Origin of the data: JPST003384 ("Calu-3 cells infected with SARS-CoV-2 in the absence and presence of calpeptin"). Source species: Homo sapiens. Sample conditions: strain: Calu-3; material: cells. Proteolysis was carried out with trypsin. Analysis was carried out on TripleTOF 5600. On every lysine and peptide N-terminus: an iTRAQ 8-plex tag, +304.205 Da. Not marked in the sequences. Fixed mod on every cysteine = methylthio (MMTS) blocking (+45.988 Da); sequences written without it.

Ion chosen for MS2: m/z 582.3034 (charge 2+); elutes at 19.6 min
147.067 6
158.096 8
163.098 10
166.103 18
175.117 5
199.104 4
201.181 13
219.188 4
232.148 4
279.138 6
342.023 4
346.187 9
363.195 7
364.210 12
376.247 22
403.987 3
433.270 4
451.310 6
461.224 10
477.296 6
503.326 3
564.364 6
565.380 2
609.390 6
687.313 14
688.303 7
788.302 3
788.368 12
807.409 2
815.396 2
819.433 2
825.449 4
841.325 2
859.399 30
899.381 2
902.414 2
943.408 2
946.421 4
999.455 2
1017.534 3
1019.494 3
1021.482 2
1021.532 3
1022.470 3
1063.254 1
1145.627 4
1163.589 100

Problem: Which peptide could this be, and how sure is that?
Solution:
- ATPEDNGR (0.95)

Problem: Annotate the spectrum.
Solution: 158.096 = y1-NH3 | 175.117 = y1 | 346.187 = y3 | 376.247 = b1 | 477.296 = b2 | 687.313 = y6 | 788.368 = y7